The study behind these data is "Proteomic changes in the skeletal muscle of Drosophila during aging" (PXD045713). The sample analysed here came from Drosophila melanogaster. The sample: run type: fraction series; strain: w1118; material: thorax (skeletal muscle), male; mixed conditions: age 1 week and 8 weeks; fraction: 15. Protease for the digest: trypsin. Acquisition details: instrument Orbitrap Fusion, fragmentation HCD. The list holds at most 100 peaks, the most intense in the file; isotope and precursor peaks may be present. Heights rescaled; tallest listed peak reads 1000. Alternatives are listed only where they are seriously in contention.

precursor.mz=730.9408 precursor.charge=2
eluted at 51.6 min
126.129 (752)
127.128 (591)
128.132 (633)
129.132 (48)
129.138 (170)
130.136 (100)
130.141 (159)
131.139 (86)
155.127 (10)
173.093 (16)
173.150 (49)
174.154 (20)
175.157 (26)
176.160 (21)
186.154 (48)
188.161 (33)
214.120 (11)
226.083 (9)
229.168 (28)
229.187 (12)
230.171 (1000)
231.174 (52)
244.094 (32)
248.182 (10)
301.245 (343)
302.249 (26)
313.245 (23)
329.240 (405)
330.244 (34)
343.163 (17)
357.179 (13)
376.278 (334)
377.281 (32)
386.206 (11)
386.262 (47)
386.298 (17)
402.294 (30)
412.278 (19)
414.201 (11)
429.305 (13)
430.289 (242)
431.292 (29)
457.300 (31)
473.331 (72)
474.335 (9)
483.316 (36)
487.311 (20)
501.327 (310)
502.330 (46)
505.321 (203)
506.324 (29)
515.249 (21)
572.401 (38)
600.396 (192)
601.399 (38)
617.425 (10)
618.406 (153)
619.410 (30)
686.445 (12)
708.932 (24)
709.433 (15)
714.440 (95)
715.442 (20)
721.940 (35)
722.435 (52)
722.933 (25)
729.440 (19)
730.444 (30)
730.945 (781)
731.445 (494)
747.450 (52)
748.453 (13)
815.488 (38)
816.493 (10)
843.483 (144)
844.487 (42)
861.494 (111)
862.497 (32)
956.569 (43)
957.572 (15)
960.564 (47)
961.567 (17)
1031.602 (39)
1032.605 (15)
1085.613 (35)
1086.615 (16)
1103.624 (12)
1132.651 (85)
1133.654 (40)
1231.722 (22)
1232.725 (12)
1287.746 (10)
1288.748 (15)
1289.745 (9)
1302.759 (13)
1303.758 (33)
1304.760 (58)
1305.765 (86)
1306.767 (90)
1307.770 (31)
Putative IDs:
1) [+229.1629]-VTLNGELEK[+229.1629] - favoured
2) [+229.1629]-VTLGNELEK[+229.1629] - outside chance
The peaks leave doubt about the order of one residue pair.
Measured neutral mass: 1459.867 Da
Fragment assignments under the best match: 126.129 (reporter ion), 127.128 (reporter ion), 128.132 (reporter ion), 129.132 (reporter ion), 129.138 (reporter ion), 130.136 (reporter ion), 130.141 (reporter ion), 131.139 (reporter ion), 230.171 (intact tag), 231.174 (intact tag 13C), 301.245 (a1), 302.249 (a1 13C), 329.240 (b1), 330.244 (b1 13C), 376.278 (y1), 377.281 (y1 13C), 386.206 (internal TLNG), 402.294 (a2), 412.278 (b2-H2O), 414.201 (internal LNGE), 430.289 (b2), 431.292 (b2 13C), 487.311 (y2-H2O), 505.321 (y2), 506.324 (y2 13C), 600.396 (y3-H2O), 601.399 (y3-H2O 13C), 618.406 (y3), 619.410 (y3 13C), 686.445 (a5), 714.440 (b5), 715.442 (b5 13C), 721.940 (precursor-H2O++), 722.435 (precursor-NH3++), 722.933 (precursor-NH3++ 13C), 729.440 (y4-H2O), 730.945 (precursor++), 731.445 (precursor++ 13C), 747.450 (y4), 748.453 (y4 13C), 815.488 (a6), 816.493 (a6 13C), 843.483 (b6), 844.487 (b6 13C), 956.569 (b7), 957.572 (b7 13C), 1031.602 (y7), 1032.605 (y7 13C), 1085.613 (b8), 1086.615 (b8 13C), 1132.651 (y8), 1133.654 (y8 13C)